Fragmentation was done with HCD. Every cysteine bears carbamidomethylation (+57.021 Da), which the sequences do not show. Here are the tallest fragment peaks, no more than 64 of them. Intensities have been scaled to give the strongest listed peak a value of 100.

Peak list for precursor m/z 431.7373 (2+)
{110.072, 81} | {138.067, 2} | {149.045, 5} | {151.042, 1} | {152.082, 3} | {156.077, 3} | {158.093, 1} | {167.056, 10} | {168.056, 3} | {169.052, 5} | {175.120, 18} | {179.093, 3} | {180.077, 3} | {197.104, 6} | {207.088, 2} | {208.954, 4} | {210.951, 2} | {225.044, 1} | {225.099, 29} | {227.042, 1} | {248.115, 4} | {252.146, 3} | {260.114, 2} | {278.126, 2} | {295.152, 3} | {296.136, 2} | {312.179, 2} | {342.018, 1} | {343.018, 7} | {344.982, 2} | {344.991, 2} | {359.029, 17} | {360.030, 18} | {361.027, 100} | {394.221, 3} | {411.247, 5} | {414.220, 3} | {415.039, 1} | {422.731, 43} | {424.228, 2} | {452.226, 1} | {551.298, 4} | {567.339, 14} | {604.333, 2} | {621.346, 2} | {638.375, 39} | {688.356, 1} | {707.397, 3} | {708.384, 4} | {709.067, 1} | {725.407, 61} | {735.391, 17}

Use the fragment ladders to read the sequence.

The 2+ precursor at m/z 431.7373 corresponds to a neutral mass of 861.460 Da.

The y series goes from the C-terminus, and its starting value is water plus a proton (19.018):
y1 175.120: +156.102 = R
y2 312.179: +137.059 = H
y3 411.247: +99.068 = V
y ion 567.339: +156.092 = a gap consistent with R, or G + V
y ion 638.375: +71.036 = A
y ion 725.407: +87.032 = S
From the final y ion to the full peptide (MH+): 137.06 = H

b series read N-terminus first; origin at a proton (1.007):
b2 225.099: +224.092 = a gap consistent with H + S
b3 296.136: +71.037 = A
b ion 452.226: +156.090 = a gap consistent with R, or G + V
b ion 551.298: +99.072 = V
b ion 688.356: +137.058 = H
Last b ion to whole peptide (MH+, less water): 156.10 = R

The steps fix HSA{156.090}VHR, where a mass stands for residues that they leave open.

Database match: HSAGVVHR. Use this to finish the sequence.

GV weighs 156.090, for the gap of 156.090.
Peptide mass: 861.457 Da (calculated).

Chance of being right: 0.99
What each peak is:
110.072 immonium H
158.093 y1-NH3
175.120 y1
197.104 a2
207.088 b2-H2O
225.099 b2
278.126 b3-H2O
295.152 y2-NH3
296.136 b3
312.179 y2
394.221 y3-NH3
411.247 y3
422.731 precursor-H2O^2
424.228 a5
452.226 b5
551.298 b6
567.339 y5
621.346 y6-NH3
638.375 y6
688.356 b7
707.397 y7-H2O
708.384 y7-NH3
725.407 y7